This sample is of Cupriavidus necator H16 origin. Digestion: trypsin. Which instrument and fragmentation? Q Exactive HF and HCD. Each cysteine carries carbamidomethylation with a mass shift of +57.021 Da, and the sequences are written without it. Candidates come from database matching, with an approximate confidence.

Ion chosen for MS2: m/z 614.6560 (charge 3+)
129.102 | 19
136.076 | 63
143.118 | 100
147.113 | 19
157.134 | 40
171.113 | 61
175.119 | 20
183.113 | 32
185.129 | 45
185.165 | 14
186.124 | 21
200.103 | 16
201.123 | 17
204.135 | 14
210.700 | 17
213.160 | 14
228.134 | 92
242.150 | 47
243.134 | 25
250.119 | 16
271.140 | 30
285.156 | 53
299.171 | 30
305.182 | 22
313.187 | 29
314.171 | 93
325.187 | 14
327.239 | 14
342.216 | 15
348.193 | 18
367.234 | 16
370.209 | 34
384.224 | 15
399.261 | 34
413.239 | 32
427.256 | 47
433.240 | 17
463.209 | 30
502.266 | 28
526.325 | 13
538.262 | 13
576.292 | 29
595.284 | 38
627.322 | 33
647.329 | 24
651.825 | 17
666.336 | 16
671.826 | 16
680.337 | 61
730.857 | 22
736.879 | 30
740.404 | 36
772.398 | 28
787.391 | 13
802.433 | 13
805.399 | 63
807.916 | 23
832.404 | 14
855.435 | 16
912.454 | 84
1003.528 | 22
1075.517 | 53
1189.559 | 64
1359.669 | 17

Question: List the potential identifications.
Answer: GAVAALGINYGDLGHQTGK (confident)

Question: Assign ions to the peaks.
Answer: 143.118 [internal-AV-CO] | 228.134 [b3] | 912.454 [y9] | 1189.559 [y11] | 136.076 [immonium Y] | 171.113 [internal-AV] | 680.337 [y13++] | 285.156 [internal-GIN] | 1075.517 [y10] | 242.150 [internal-AVA] | 595.284 [y11++] | 740.404 [y7] | 370.209 [b5] | 627.322 [y6] | 299.171 [b4] | 736.879 [y14++] | 313.187 [internal-AVAA] | 772.398 [y15++] | 807.916 [y16++] | 305.182 [y3] | 186.124 [y2-H2O] | 147.113 [y1] | 129.102 [y1-H2O] | 651.825 [y12++] | 433.240 [y4] | 1359.669 [y13] | 855.435 [y8] | 671.826 [y13-NH3++] | 342.216 [a5] | 204.135 [y2] | 538.262 [y10++]
Probable second peptide in the scan: IAYVTGGM[Oxidation]GGIGTAICQR [z=3] - 175.119 [y1] | 185.129 [b2] | 348.193 [b3] | 463.209 [y3] | 576.292 [y4] | 647.329 [y5] | 805.399 [y7]